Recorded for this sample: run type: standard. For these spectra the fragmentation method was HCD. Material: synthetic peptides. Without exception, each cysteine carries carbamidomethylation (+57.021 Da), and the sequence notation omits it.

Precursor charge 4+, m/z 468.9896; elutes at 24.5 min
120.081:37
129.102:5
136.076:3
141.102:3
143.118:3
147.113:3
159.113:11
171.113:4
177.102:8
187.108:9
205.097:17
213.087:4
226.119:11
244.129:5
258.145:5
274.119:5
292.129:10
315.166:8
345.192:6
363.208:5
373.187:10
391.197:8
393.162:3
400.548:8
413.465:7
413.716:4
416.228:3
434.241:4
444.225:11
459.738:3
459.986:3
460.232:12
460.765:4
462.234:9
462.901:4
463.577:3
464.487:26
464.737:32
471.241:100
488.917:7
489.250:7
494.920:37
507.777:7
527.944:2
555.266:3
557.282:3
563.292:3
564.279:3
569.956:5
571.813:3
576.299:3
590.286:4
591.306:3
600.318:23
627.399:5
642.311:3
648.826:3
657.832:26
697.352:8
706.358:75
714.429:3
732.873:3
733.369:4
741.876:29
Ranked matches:
* FGSVAPDGQYHSPIRNK - 99%
Modifications: none | Intensity explained: 84% | Bond coverage: 11 of 16 | Stretches of unproven order: F1-G2, Y10-H11, P13-N16
Labelled peaks:
ion	m/z
immonium F	120.081
y1-H2O	129.102
immonium Y	136.076
internal VA-CO	143.118
y1	147.113
internal SV-CO	159.113
internal VA	171.113
a2	177.102
internal SV	187.108
b2	205.097
internal PD	213.087
y2-NH3	244.129
internal SVA	258.145
b3-H2O	274.119
b3	292.129
internal GSVA	315.166
b4-H2O	373.187
b4	391.197
y10³⁺	400.548
a5	434.241
b5-H2O	444.225
b5	462.234
p-H2O⁴⁺	464.487
p-NH3⁴⁺	464.737
y12³⁺	471.241
y13³⁺	494.920
y8²⁺	507.777
y14³⁺	527.944
y9-NH3²⁺	563.292
y9²⁺	571.813
y10²⁺	600.318
y5	627.399
y11-H2O²⁺	648.826
y11²⁺	657.832
y12-H2O²⁺	697.352
y12²⁺	706.358
y6	714.429
y13-H2O²⁺	732.873
y13-NH3²⁺	733.369
y13²⁺	741.876